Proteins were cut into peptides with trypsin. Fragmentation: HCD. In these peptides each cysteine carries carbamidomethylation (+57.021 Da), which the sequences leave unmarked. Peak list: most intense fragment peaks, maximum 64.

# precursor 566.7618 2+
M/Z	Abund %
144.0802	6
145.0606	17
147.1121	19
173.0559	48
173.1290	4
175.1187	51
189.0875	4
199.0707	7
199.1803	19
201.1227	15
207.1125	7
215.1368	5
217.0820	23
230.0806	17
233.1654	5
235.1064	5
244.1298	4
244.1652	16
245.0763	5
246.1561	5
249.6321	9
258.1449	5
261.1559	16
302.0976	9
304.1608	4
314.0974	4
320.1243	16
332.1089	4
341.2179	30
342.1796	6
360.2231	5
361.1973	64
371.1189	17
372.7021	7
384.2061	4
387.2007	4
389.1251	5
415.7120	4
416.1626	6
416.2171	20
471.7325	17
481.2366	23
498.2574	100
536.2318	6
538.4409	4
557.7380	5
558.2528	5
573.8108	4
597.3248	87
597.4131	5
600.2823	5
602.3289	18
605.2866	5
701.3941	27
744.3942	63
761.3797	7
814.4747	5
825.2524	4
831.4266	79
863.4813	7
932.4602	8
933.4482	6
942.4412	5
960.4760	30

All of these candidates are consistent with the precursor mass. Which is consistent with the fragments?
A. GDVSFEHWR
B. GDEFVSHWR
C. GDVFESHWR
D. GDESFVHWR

Answer: D (GDESFVHWR). Matches (b and y ions) = 5 for A, 8 for B, 5 for C and 12 for D.

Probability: 99%
Explained peaks: y1 (175.12); y2 (361.20); y3 (498.26); y4 (597.32); y5 (744.39); y5 2+ (372.70); y6 (831.43); y6 2+ (416.22); y7 (960.48); b2 (173.06); b3 (302.10); b4 (389.13); y3-NH3 (481.24); y7-H2O 2+ (471.73); b4-H2O (371.12); a2 (145.06); p-NH3 2+ (558.25); internal ES-CO (189.09); internal ES-H2O (199.07); internal SF-CO (207.11); internal ES (217.08); internal SF (235.11); internal DE (245.08); internal DES-H2O (314.10); internal DES (332.11); internal FVH (384.21)